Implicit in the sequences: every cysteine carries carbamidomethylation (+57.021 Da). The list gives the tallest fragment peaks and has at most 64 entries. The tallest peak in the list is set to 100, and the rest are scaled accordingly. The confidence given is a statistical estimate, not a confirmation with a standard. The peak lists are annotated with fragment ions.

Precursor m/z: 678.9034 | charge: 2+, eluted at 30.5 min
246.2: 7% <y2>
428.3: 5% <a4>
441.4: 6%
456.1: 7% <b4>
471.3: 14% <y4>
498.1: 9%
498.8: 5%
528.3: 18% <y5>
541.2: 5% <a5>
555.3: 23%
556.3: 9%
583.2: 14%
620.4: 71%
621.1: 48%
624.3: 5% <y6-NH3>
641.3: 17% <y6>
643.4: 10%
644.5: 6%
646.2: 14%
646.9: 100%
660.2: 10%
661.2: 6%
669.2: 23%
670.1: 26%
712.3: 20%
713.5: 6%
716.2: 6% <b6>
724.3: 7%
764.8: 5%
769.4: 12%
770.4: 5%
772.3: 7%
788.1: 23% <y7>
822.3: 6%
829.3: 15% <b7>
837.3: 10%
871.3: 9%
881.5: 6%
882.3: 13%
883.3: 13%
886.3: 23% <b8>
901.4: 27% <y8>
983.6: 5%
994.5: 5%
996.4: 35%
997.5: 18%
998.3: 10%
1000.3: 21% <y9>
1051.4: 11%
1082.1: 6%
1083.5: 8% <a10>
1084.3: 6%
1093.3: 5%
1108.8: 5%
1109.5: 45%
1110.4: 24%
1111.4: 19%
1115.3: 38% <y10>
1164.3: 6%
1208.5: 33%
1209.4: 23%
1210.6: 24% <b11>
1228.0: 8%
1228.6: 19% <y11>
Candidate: KIDVLM[Oxidation]LGPQVK
Reliability: secure
Modified residues: oxidation on M6
Precursor neutral mass: 1355.792 Da
Order not shown by the fragments: P9-Q10

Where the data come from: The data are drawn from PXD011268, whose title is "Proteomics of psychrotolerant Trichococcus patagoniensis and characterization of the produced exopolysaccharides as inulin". Derived from Trichococcus patagoniensis. Peptides were generated by digestion with trypsin. Instrument: LTQ Orbitrap, CID. Fragment masses are of low resolution, good to about 0.5 m/z.